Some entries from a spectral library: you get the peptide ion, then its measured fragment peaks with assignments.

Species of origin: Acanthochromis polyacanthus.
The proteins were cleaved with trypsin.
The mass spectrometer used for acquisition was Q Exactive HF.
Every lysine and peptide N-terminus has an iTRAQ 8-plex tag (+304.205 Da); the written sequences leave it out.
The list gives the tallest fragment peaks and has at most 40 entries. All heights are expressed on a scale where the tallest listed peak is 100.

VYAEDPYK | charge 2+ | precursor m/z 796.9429
139.087 [19.8%]
141.093 [6.5%]
141.103 [25.0%]
143.100 [37.6%]
145.110 [35.4%]
147.108 [29.0%]
149.116 [20.5%]
157.098 [7.1%]
160.088 [9.6%]
161.110 [24.0%]
162.095 [6.1%]
163.098 [10.2%]
165.117 [9.8%]
166.102 [6.5%]
187.090 [6.9%]
188.110 [7.8%]
201.183 [100.0%]
203.184 [19.5%]
205.191 [33.4%]
219.194 [64.9%]
221.195 [12.5%]
223.201 [22.3%]
230.132 [9.5%]
305.209 [29.1%] <whole tag>
376.247 [7.4%]
376.287 [6.6%] <a1>
404.279 [55.6%] <b1>
418.296 [7.2%]
420.238 [6.0%]
451.317 [42.8%] <y1>
567.340 [15.7%] <b2>
638.382 [7.3%] <b3>
711.433 [47.6%] <y3>
767.420 [8.2%] <b4>
882.449 [27.4%] <b5>
1019.646 [6.9%]
1189.607 [7.7%] <y7>
1288.676 [21.4%]
1289.662 [13.4%]
1291.657 [8.9%]
Reliability: 99%

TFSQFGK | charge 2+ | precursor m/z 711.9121
139.086 [19.2%]
141.092 [6.3%]
141.102 [10.4%]
143.100 [45.7%]
145.110 [37.3%]
147.109 [36.7%]
149.116 [27.4%]
157.097 [10.5%]
159.103 [5.7%]
160.087 [6.2%]
161.111 [19.7%]
162.095 [4.9%]
163.097 [11.9%]
165.117 [4.5%]
201.183 [100.0%]
203.183 [28.8%]
205.190 [49.7%]
219.193 [70.8%]
221.193 [16.3%]
223.201 [23.5%]
305.210 [15.2%] <whole tag>
362.228 [10.5%]
388.245 [28.6%]
406.255 [24.0%] <b1>
451.310 [16.6%] <y1>
508.336 [25.6%] <y2>
553.321 [14.8%] <b2>
622.338 [5.8%] <b3-H2O>
640.354 [11.3%] <b3>
655.401 [12.9%] <y3>
750.394 [4.3%] <b4-H2O>
768.413 [16.6%] <b4>
870.487 [11.3%] <y5>
915.479 [5.1%] <b5>
972.500 [5.3%] <b6>
990.518 [4.7%]
1017.551 [6.3%] <y6>
1118.608 [49.1%]
1204.620 [5.1%]
1260.688 [4.5%]
Reliability: 99%